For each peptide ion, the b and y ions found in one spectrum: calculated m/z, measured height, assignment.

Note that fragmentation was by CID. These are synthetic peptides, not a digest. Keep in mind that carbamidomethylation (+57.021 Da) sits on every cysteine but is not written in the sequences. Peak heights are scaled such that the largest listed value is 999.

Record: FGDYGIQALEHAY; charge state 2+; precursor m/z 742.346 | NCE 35
253.118	30	y2
320.124	300	b3
390.177	190	y3
416.203	20	y7++
472.745	10	y8++
483.187	130	b4
501.256	110	y9++
519.220	270	y4
540.209	160	b5
582.788	110	y10++
616.291	430	b11++
632.304	689	y5
640.301	100	y11++
651.809	629	b12++
653.293	699	b6
668.812	110	y12++
703.341	779	y6
781.352	290	b7
831.400	999	y7
852.389	380	b8
944.484	370	y8
965.473	300	b9
1001.505	819	y9
1094.515	220	b10
1164.568	250	y10
1231.574	90	b11
1279.595	50	y11
1302.611	30	b12
1336.617	40	y12

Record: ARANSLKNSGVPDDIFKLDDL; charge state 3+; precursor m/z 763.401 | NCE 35
228.146	20	b2
247.129	20	y2
299.183	10	b3
362.156	10	y3
371.222	20	b7++
413.226	90	b4
428.243	110	b8++
471.759	60	b9++
475.240	40	y4
500.258	110	b5
547.274	10	y9++
549.804	460	b11++
595.801	440	y10++
598.331	60	b12++
603.335	120	y5
613.342	500	b6
655.844	140	b13++
673.846	60	y12++
713.358	170	b14++
717.362	60	y13++
741.437	380	b7
750.403	130	y6
769.900	20	b15++
838.430	70	y15++
843.434	180	b16++
855.480	70	b8
863.487	130	y7
894.973	60	y16++
907.481	230	b17++
938.489	40	y17++
942.512	60	b9
964.023	50	b18++
978.514	130	y8
995.510	60	y18++
999.533	40	b10
1021.537	130	b19++
1031.029	80	y19++
1079.050	140	b20++
1093.541	60	y9
1098.601	310	b11
1190.594	999	y10
1289.662	30	y11
1310.681	10	b13
1346.684	20	y12
1433.716	20	y13
1547.759	10	y14

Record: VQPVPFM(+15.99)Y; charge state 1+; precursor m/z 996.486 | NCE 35
329.117	40	y2
476.185	20	y3
573.238	839	y4
668.377	10	b6
769.359	999	y6
815.412	80	b7

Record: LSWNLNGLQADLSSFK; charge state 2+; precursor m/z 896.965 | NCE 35
294.181	67	y2
381.213	155	y3
468.245	355	y4
501.246	67	b4
504.772	44	y9++
581.329	444	y5
614.330	178	b5
646.846	133	y12++
696.356	466	y6
703.867	133	y13++
728.373	222	b6
767.393	755	y7
785.394	89	b7
796.907	999	y14++
840.423	843	y15++
1008.536	422	y9
1026.537	155	b9
1065.557	843	y10
1097.574	155	b10
1179.600	621	y11
1212.601	200	b11
1292.684	266	y12
1325.685	111	b12
1406.727	178	y13
1412.717	67	b13
1499.749	44	b14
1592.807	22	y14
1646.817	89	b15

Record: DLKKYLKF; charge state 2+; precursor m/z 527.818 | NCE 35
166.086	30	y1
229.118	20	b2
294.181	70	y2
357.213	10	b3
381.231	70	b6++
407.265	30	y3
413.763	200	y6++
445.279	999	b7++
470.305	939	y7++
485.308	30	b4
570.329	80	y4
648.372	50	b5
698.424	250	y5
761.456	180	b6
826.519	130	y6
889.551	30	b7

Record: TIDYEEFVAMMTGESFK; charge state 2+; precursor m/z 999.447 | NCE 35
294.181	20	y2
330.166	40	b3
381.213	250	y3
465.707	50	y8++
493.229	50	b4
501.225	30	y9++
510.256	230	y4
550.759	40	y10++
567.277	490	y5
622.272	50	b5
624.294	60	y11++
668.325	699	y6
751.314	130	b6
753.336	120	y13++
799.365	709	y7
834.868	60	y14++
892.381	80	y15++
898.383	100	b7
930.406	999	y8
948.923	80	y16++
1001.443	10	y9
1068.488	240	b9
1100.511	360	y10
1199.529	250	b10
1247.580	380	y11
1330.569	230	b11
1376.622	210	y12
1431.617	180	b12
1488.639	40	b13
1505.665	100	y13
1617.681	140	b14
1668.728	40	y14
1704.713	90	b15
1783.755	30	y15
1851.782	50	b16

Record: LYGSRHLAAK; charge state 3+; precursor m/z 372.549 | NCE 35
277.155	80	b2
289.187	20	y3
357.688	20	b6++
391.735	10	y7++
402.271	10	y4
414.230	20	b7++
420.246	999	y8++
449.748	10	b8++
485.267	30	b9++
501.778	569	y9++

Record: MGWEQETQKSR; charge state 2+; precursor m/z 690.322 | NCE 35
262.151	220	y2
374.701	20	y6++
375.149	250	b3
390.246	210	y3
438.730	40	y7++
503.252	160	y8++
504.191	290	b4
518.305	210	y4
596.291	569	y9++
603.266	20	b10++
619.352	679	y5
624.802	879	y10++
632.250	100	b5
748.395	629	y6
761.292	80	b6
862.340	50	b7
876.453	999	y7
990.399	120	b8
1005.496	549	y8
1118.494	70	b9
1191.575	30	y9
1205.526	110	b10
1248.597	70	y10